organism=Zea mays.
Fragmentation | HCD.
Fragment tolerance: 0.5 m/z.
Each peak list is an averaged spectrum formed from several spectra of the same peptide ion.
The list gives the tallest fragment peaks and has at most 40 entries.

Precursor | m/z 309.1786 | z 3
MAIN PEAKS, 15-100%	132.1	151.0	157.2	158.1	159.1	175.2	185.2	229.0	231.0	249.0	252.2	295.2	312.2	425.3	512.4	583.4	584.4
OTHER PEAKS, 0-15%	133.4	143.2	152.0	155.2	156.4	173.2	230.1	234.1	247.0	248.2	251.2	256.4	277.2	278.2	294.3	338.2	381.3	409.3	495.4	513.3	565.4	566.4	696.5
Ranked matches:
1) SAALASLHR 0.99
Mods: none
Chemical formula: C39H68N14O12
Bonds covered: 7 of 8
What each peak is:
mz,ion
157.2,y1-H2O
159.1,b2
175.2,y1
251.2,b6^2+
294.3,y2-H2O
295.2,y2-NH3
312.2,y2
425.3,y3
495.4,y4-NH3
512.4,y4
513.3,y4 isotope
566.4,y5-NH3
583.4,y5
584.4,y5 isotope
696.5,y6